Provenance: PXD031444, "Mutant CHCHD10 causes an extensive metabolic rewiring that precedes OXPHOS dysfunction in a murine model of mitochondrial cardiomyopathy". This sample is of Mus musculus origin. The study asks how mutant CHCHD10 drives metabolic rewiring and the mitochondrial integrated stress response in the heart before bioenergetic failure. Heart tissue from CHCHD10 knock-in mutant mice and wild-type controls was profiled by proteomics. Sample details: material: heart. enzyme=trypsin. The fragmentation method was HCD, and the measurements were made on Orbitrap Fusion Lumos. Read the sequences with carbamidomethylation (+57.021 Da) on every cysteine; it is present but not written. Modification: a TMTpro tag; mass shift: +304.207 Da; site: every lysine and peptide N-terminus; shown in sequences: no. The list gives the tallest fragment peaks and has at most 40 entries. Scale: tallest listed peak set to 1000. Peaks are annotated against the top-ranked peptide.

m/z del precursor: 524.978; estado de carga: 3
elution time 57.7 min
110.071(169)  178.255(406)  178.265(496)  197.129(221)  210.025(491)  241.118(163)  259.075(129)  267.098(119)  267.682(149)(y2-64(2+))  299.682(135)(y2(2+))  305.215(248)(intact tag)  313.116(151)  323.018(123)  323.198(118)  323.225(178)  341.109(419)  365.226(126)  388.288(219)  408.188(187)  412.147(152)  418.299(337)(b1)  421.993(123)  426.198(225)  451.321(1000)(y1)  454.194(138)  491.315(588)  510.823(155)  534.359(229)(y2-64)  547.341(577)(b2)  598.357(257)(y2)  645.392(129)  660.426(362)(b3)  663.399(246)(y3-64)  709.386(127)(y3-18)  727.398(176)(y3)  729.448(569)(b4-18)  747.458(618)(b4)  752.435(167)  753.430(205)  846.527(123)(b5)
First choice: IELSVEM[Oxidation]K
Estimated confidence: firm
Calculated monoisotopic mass: 1571.9090 Da | Matched intensity: 48% | Taxon: Mus musculus | Residues whose order the peaks leave open: none